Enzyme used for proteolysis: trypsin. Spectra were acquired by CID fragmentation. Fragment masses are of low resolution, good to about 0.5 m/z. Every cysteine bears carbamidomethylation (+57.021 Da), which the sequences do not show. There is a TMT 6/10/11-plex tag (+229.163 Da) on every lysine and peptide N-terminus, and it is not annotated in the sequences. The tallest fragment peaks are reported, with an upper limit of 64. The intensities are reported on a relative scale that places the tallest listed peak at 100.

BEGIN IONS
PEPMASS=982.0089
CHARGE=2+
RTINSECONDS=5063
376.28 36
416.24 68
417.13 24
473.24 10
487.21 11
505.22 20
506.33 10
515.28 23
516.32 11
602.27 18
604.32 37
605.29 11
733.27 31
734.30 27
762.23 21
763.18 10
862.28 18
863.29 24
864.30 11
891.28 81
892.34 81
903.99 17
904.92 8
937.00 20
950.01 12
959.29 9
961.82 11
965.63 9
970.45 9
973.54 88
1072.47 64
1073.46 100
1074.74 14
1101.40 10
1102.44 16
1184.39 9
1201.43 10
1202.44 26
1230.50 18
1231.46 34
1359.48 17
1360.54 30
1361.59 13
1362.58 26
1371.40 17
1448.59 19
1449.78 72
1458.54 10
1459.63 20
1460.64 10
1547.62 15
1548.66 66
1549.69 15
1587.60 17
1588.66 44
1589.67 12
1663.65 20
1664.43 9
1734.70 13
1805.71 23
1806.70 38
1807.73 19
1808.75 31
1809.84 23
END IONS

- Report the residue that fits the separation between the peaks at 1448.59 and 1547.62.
  Observed 99.03, residue mass 99.07, matched to valine (V).

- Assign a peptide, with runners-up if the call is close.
  ADVSCEPLEEVEK
Est. probability: 99%

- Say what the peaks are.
  891.28 b6; 416.24 b2; 1072.47 y7; 604.32 y3; 376.28 y1; 733.27 y4; 417.13 b2 isotope; 863.29 a6; 515.28 b3; 762.23 b5; 505.22 y2; 1448.59 y10; 1230.50 b9; 602.27 b4; 862.28 y5; 1359.48 b10; 1587.60 b12; 1547.62 y11; 516.32 b3 isotope; 487.21 a3 or y2-H2O; 605.29 y3 isotope; 763.18 b5 isotope; 1101.40 b8; 1201.43 y8; 1458.54 b11; 970.45 b7-H2O

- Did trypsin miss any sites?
  No missed cleavages.

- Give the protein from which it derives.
  TP53-binding protein 1 (Tp53bp1, P70399), residues 760 to 772; number of other genes with the same peptide: 1.

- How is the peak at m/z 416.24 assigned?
  The peak at m/z 416.24 is b2: the first 2 residues (AD), charge 1+.